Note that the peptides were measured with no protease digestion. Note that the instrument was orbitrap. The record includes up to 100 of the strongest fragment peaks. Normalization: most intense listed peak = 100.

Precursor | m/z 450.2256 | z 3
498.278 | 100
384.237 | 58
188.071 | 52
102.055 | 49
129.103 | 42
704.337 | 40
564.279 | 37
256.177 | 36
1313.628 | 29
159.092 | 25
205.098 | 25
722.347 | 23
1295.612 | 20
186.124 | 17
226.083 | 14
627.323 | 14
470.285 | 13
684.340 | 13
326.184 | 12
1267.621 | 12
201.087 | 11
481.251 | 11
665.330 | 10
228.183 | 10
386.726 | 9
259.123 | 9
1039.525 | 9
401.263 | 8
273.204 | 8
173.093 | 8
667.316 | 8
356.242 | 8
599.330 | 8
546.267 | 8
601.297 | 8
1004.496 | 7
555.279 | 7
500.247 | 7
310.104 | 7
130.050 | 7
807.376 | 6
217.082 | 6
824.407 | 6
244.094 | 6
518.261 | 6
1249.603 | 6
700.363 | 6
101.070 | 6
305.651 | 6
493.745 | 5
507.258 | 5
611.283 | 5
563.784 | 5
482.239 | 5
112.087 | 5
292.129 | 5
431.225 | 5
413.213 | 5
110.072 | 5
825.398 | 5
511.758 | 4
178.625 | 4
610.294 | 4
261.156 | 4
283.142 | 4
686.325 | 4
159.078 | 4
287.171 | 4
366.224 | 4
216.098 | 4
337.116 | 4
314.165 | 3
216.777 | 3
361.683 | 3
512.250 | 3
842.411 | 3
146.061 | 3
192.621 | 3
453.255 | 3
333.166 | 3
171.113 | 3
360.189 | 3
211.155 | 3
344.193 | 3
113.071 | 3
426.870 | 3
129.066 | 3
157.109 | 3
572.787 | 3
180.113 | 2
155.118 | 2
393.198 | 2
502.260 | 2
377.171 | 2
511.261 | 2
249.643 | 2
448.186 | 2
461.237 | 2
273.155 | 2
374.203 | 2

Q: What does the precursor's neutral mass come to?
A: It is 1347.655 Da, since (m/z − 1.00728) × 3 gives that value.

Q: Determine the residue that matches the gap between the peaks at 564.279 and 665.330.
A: The residue mass of threonine (T) is 101.048, which matches the gap of 101.051.

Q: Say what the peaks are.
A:
205.098  y1 +W
292.129  y2 +S
507.258  y4 +KS
564.279  y5 +G
665.330  y6 +T
333.166  y6++
722.347  y7 +G
256.177  b2 +RV
384.237  b3 +Q
192.621  b3++
498.278  b4 +N
249.643  b4++
627.323  b5 +E
314.165  b5++
684.340  b6 +G
393.198  b7++ +T
842.411  b8 +G
572.787  b11++ +KSS
546.267  y5-H2O
704.337  y7-H2O
366.224  b3-H2O
481.251  b4-NH3
610.294  b5-NH3
305.651  b5-NH3++
667.316  b6-NH3
824.407  b8-H2O
1039.525  b10-H2O
563.784  b11-H2O++
228.183  a2
356.242  a3
470.285  a4
599.330  a5
159.078  int(GT)
186.124  int(GK)
216.098  int(GTG)
226.083  int(NE-H2O)
244.094  int(NE)
273.155  int(GKS)
287.171  int(TGK)
344.193  int(GTGK)
360.189  int(GKSS)
374.203  int(TGKS)
101.070  Q immonium
102.055  E immonium
112.087  R-NH3 immonium
159.092  W immonium

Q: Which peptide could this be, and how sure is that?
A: RVQNEGTGKSSW 99%

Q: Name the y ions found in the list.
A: y1, y2, y4, y5, y6 and y7.

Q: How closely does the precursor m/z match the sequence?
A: m/z calculated: 450.2250. Resulting error: +1.4 ppm.